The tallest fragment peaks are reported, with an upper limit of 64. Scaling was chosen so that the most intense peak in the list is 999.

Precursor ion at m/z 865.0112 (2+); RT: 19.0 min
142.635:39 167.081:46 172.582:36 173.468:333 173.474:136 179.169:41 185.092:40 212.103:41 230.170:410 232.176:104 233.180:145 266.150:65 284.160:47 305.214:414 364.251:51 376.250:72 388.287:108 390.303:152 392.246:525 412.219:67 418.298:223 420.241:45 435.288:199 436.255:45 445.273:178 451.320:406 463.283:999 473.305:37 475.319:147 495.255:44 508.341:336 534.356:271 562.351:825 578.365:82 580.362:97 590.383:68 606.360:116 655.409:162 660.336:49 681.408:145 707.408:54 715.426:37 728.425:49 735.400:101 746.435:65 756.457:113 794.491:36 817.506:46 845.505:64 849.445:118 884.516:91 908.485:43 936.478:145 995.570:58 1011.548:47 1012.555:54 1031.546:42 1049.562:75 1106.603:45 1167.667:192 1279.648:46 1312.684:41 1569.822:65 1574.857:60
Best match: (itraq8)-SAVPSVQTFGK(itraq8), confident, 99%
PTMs: an iTRAQ 8-plex tag on the N-terminus and an iTRAQ 8-plex tag on K11; Cleavages seen: 9 of 10; From protein: Small ribosomal subunit protein uS9A (RPS16A, P0CX51); Neutral mass: 1728.008 Da; Residues the ladder does not order: P4-S5
Ion assignments:
142.635 39 ?
167.081 46 PS-H2O internal
172.582 36 ?
173.468 333 ?
173.474 136 ?
179.169 41 ?
185.092 40 PS internal
212.103 41 ?
230.170 410 ?
232.176 104 ?
233.180 145 ?
266.150 65 VPS-H2O internal
284.160 47 VPS internal
305.214 414 whole tag
364.251 51 a1
376.250 72 ?
388.287 108 ?
390.303 152 ?
392.246 525 b1
412.219 67 PSVQ internal
418.298 223 ?
420.241 45 ?
435.288 199 a2
436.255 45 ?
445.273 178 b2-H2O
451.320 406 y1
463.283 999 b2
473.305 37 ?
475.319 147 ?
495.255 44 ?
508.341 336 y2
534.356 271 a3
562.351 825 b3
578.365 82 ?
580.362 97 ?
590.383 68 ?
606.360 116 ?
655.409 162 y3
660.336 49 PSVQTF internal
681.408 145 ?
707.408 54 ?
715.426 37 ?
728.425 49 b5-H2O
735.400 101 ?
746.435 65 b5
756.457 113 y4
794.491 36 ?
817.506 46 a6
845.505 64 b6
849.445 118 ?
884.516 91 y5
908.485 43 ?
936.478 145 ?
995.570 58 ?
1011.548 47 ?
1012.555 54 ?
1031.546 42 ?
1049.562 75 ?
1106.603 45 ?
1167.667 192 y8
1279.648 46 ?
1312.684 41 ?
1569.822 65 ?
1574.857 60 ?

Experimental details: The sample is from Saccharomyces cerevisiae. The enzyme used for digestion was trypsin. Precursors were fragmented using HCD.